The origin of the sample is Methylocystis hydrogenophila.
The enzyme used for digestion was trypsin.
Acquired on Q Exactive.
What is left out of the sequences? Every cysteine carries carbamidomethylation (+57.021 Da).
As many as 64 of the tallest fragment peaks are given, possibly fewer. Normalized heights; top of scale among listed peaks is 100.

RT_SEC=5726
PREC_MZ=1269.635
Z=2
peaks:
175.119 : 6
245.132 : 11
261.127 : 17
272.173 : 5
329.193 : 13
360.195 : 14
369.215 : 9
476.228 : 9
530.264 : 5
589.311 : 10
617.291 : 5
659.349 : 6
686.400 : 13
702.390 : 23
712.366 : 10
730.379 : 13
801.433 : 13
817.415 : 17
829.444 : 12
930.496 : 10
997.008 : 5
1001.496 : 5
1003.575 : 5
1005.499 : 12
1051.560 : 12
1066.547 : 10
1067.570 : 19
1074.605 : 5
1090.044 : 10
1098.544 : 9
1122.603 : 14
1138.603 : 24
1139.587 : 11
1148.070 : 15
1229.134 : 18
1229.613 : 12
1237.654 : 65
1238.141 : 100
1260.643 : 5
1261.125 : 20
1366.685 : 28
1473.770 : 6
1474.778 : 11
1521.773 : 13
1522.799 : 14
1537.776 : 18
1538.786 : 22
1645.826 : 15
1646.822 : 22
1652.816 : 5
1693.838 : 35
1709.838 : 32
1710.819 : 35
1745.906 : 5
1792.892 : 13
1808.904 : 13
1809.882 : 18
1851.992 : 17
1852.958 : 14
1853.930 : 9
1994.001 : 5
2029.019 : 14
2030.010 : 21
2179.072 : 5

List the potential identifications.
MLVGESLVGDGNEVAHIDLIM[+15.9949]GPR
How sure: 99%

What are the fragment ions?
- y11, 1237.654
- y16, 1709.838
- y10, 1138.603
- y6, 702.390
- y16-CH4SO M+1, 1646.822
- y14 M+1, 1538.786
- precursor-NH3²⁺, 1261.125
- y9, 1067.570
- y14, 1537.776
- y7, 817.415
- y16-CH4SO, 1645.826
- y3, 329.193
- b7, 730.379
- y17, 1808.904
- b8, 829.444
- b2, 245.132
- y5, 589.311
- b7-H2O, 712.366
- y8, 930.496
- y4, 476.228
- y1, 175.119
- y14-CH4SO, 1473.770
- b5, 530.264
- precursor-H2O²⁺, 1260.643
- b10, 1001.496
- y15, 1652.816
- y2, 272.173
- b6, 617.291
- y10-CH4SO, 1074.605

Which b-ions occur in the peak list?
b2, b5, b6, b7, b8 and b10.

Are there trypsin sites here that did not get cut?
The peptide contains none.

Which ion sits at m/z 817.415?
The peak at m/z 817.415 is assigned to y7, which represents the last 7 residues (DLIMGPR), charge 1+.